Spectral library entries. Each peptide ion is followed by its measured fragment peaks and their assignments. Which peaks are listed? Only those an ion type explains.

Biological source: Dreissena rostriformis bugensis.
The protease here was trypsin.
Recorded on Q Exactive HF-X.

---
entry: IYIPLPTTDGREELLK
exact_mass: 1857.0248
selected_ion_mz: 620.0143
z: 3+
x: [629.8336, 249.1593, 277.1544, 183.1490, 136.0755, 1258.6616, 734.9001, 211.1438, 129.1019, 147.1129, 844.4867, 130.0861, 260.1971, 686.3785, 199.1076, 791.9399, 1060.5619, 791.4400, 415.1826, 373.2794, 1161.5879, 171.1128, 187.1425, 1450.7620]
y: [1000, 928, 799, 411, 401, 361, 297, 256, 204, 187, 134, 117, 103, 88, 88, 87, 84, 72, 65, 48, 46, 41, 39, 39]
ion: ["y11(2+)", "a2", "b2", "internal IP-28", "imm. Y", "y11", "y13(2+)", "internal IP", "y1-18", "y1", "y7", "y1-17", "y2", "y12(2+)", "internal PT", "y14(2+) M+1", "y9", "y14(2+)", "internal PTTD", "y3", "y10", "internal PT-28", "y3(2+)", "y13-18"]
Confidence in the match: very strong

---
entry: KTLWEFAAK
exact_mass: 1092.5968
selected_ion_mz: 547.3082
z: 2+
x: [129.1023, 120.0809, 147.1129, 965.5144, 751.3752, 864.4597, 130.0865, 436.2579, 218.1502, 159.0912, 565.2997, 289.1869, 201.1231, 102.0551, 212.1389, 538.7899, 463.1958, 101.1074, 200.1395, 230.1524]
y: [1000, 412, 252, 233, 217, 207, 186, 167, 142, 127, 103, 94, 91, 83, 60, 54, 53, 49, 46, 45]
ion: ["y1-18", "imm. F", "y1", "y8", "y6", "y7", "y1-17", "y4", "y2", "imm. W", "y5", "y3", "y2-17", "imm. E", "b2-18", "p-17(2+)", "internal WEF", "a1", "y2-18", "b2"]
Confidence in the match: very strong

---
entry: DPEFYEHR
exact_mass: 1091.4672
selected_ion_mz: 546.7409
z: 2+
x: [175.1190, 110.0715, 751.3510, 185.0919, 604.2856, 880.3936, 312.1783, 342.1279, 213.0861, 158.0924, 136.0756, 102.0553, 441.2203]
y: [1000, 458, 387, 256, 242, 233, 212, 167, 163, 159, 148, 125, 89]
ion: ["y1", "imm. H", "y5", "a2", "y4", "y6", "y2", "b3", "b2", "y1-17", "imm. Y", "imm. E", "y3"]
Confidence in the match: very strong